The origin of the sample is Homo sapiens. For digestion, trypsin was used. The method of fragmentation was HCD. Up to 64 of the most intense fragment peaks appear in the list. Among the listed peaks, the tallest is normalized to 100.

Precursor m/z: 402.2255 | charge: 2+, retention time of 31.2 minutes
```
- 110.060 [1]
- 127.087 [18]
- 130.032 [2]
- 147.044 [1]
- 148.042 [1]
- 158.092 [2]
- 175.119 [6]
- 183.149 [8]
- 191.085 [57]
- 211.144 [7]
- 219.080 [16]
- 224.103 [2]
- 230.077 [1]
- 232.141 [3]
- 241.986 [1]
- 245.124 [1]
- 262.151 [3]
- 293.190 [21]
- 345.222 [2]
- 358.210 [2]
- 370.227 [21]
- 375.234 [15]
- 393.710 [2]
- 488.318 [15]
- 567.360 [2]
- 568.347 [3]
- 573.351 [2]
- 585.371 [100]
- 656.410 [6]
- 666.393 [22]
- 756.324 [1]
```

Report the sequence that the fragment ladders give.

The 2+ precursor ion, m/z 402.2255, has neutral mass 802.436 Da.

y ladder, starting at 19.018 for water plus a proton, read from the C-terminus:
y1 175.119: +156.101 = R
y2 262.151: +87.032 = S
y3 375.234: +113.083 = L/I
y4 488.318: +113.084 = L/I
y5 585.371: +97.053 = P
y6 656.410: +71.039 = A
What remains between the final y ion and the whole peptide (MH+)? 147.03 = M(+15.99)

The peptide in the match is M(+15.99)APLLSR, at 802.437 Da by calculation. These steps cannot tell L from I.

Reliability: almost certain
Peak labels: 175.119 (y1), 262.151 (y2), 375.234 (y3), 488.318 (y4), 585.371 (y5), 293.190 (y5++), 656.410 (y6), 219.080 (b2), 158.092 (y1-NH3), 245.124 (y2-NH3), 358.210 (y3-NH3), 567.360 (y5-H2O), 568.347 (y5-NH3), 191.085 (a2), 370.227 (parent-CH4SO++), 393.710 (parent-NH3++), 183.149 (int. PL-CO), 211.144 (int. PL)